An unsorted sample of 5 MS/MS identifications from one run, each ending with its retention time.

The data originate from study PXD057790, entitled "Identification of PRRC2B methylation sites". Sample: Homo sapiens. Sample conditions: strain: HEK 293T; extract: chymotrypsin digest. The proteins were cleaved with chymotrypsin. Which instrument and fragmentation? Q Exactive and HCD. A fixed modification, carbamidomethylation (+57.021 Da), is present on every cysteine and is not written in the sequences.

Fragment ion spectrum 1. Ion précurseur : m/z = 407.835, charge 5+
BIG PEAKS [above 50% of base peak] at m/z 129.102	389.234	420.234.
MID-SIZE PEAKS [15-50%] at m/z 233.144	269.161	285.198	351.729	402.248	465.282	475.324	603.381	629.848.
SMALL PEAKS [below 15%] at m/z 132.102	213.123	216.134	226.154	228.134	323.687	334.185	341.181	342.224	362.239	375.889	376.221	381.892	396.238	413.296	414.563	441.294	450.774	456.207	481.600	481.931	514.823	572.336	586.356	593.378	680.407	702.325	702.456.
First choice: RGKVKSFPKDDPSKPVHL (very strong)
Fragment ions: [(132.102, "y1+"), (216.134, "int(KS)"), (226.154, "int(PK)"), (233.144, "y4++"), (269.161, "y2+"), (285.198, "b5++"), (334.185, "int(PVH)"), (341.181, "int(PKD)"), (342.224, "b3+"), (381.892, "b10+++"), (389.234, "y7++"), (402.248, "b7++"), (413.296, "a4+"), (420.234, "b11+++"), (441.294, "b4+"), (450.774, "b8++"), (456.207, "int(PKDD)"), (465.282, "y4+"), (481.600, "b13+++"), (481.931, "b13+++ 13C"), (514.823, "b9++"), (572.336, "b10++"), (593.378, "y5+"), (629.848, "b11++"), (680.407, "y6+")]
Eluted at 23.5 min

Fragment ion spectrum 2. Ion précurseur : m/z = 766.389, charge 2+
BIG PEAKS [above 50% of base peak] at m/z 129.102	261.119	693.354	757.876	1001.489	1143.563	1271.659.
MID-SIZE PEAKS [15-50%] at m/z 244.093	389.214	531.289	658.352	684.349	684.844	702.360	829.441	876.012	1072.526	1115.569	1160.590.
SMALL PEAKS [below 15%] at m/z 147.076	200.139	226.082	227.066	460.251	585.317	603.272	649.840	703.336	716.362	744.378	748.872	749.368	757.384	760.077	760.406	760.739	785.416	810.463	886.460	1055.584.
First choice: TDTERLIGDAAKNQ (very strong)
Fragment ions: [(147.076, "y1+"), (200.139, "int(AK)"), (244.093, "y2-NH3+"), (261.119, "y2+"), (389.214, "y3+"), (460.251, "y4+"), (531.289, "y5+"), (603.272, "b5+"), (649.840, "y12-NH3++"), (658.352, "y12++"), (684.349, "b13-H2O++"), (684.844, "b13-NH3++"), (693.354, "b13++"), (703.336, "y7+"), (716.362, "b6+"), (757.384, "p-H2O++"), (757.876, "p-NH3++"), (829.441, "b7+"), (886.460, "b8+"), (1001.489, "b9+"), (1072.526, "b10+"), (1115.569, "a11+"), (1143.563, "b11+"), (1271.659, "b12+")]
Eluted at 28.5 min

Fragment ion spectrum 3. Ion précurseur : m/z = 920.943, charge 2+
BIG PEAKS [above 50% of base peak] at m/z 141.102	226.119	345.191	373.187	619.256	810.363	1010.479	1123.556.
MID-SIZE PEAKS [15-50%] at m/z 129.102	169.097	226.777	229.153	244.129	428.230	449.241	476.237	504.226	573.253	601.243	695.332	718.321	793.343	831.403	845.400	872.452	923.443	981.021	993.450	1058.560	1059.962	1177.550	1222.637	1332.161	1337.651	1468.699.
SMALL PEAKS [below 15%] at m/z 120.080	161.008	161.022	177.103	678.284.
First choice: PAGFMDVISIDKTGENF (very strong)
Fragment ions: [(120.080, "immonium F"), (141.102, "a2+"), (169.097, "b2+"), (226.119, "b3+"), (244.129, "int(DK)"), (345.191, "a4+"), (373.187, "b4+"), (504.226, "b5+"), (601.243, "b6-H2O+"), (619.256, "b6+"), (695.332, "y6+"), (718.321, "b7+"), (793.343, "y7-NH3+"), (810.363, "y7+"), (831.403, "b8+"), (923.443, "y8+"), (993.450, "y9-NH3+"), (1010.479, "y9+"), (1123.556, "y10+"), (1222.637, "y11+"), (1337.651, "y12+"), (1468.699, "y13+")]
Eluted at 56.5 min

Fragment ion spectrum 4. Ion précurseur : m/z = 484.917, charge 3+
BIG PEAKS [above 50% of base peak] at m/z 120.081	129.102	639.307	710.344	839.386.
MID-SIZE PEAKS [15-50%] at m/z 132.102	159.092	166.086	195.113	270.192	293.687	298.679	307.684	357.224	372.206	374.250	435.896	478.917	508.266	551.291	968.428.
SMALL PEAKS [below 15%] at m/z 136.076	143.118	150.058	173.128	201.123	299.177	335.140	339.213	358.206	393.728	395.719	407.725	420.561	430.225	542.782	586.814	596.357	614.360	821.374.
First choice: RISKEEAMRWF (very strong)
Fragment ions: [(120.081, "immonium F"), (159.092, "immonium W"), (166.086, "y1+"), (173.128, "int(IS-CO)"), (201.123, "int(IS)"), (270.192, "b2+"), (298.679, "b5-H2O++"), (307.684, "b5++"), (339.213, "b3-H2O+"), (357.224, "b3+"), (372.206, "b6++"), (407.725, "b7++"), (478.917, "p-H2O+++"), (508.266, "y3+"), (542.782, "b9-NH3++"), (551.291, "b9++"), (596.357, "b5-H2O+"), (614.360, "b5+"), (639.307, "y4+"), (710.344, "y5+"), (821.374, "y6-H2O+"), (839.386, "y6+"), (968.428, "y7+")]
Eluted at 39.7 min

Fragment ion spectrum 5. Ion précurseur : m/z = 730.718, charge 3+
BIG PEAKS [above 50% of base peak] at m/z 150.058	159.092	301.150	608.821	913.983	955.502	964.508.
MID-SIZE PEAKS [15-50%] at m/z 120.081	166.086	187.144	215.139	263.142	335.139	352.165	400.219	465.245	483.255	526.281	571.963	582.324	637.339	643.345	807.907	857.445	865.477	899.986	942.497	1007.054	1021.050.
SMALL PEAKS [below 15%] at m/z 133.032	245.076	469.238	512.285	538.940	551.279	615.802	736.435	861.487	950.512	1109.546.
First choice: TKRAGELTEDEVERVITIM (very strong)
Fragment ions: [(150.058, "y1+"), (263.142, "y2+"), (551.279, "b10++"), (615.802, "b11++"), (807.907, "b14++"), (857.445, "b15++"), (861.487, "y7+"), (913.983, "b16++"), (955.502, "b17-H2O++"), (964.508, "b17++"), (1021.050, "b18++")]
Eluted at 50.6 min